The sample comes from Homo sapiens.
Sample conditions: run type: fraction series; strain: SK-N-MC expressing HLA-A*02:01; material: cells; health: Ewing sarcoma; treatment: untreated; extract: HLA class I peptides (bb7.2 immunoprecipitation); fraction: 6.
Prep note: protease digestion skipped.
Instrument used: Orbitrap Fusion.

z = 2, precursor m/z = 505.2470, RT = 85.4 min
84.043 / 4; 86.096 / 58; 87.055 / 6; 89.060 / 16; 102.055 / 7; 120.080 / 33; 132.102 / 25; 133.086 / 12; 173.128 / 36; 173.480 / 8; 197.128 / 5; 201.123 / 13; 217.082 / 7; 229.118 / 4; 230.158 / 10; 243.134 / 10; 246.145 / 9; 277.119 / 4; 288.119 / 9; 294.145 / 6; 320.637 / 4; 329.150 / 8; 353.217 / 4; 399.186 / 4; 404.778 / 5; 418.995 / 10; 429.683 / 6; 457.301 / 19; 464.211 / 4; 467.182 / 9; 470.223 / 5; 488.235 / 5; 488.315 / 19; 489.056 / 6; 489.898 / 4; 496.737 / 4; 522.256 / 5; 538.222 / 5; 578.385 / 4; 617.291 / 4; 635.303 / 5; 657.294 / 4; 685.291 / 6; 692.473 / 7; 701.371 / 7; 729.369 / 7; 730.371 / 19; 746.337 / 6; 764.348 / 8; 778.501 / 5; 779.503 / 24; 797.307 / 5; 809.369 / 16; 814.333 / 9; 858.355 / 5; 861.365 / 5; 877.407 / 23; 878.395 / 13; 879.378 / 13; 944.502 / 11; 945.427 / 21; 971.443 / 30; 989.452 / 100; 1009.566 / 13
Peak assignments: 132.10 y(1) +L | 246.15 y(2) +N | 522.26 y(4) +FE | 809.37 y(7) +SEA | 201.12 b(2) +SL | 488.24 b(5) +SEA | 635.30 b(6) +F | 764.35 b(7) +E | 878.40 b(8) +N | 229.12 y(2)-NH3 | 399.19 b(4)-H2O | 470.22 b(5)-H2O | 617.29 b(6)-H2O | 746.34 b(7)-H2O | 861.37 b(8)-NH3 | 173.13 a(2) | 496.74 precursor-NH3 2+ | 288.12 int. SEA | 84.04 immonium E-H2O | 86.10 immonium L/I | 87.06 immonium N | 102.06 immonium E | 120.08 immonium F
Possible identities: {"SLSEAFENL": 0.99}
Modifications: none; Precursor mass error: +3.0 ppm; Cleavages seen: 5 of 8; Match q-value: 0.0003; Source protein: Holliday junction recognition protein (HJURP, Q8NCD3); Protein positions: 496-504; Order not fixed by the main ion series: S1-L2, S3-A5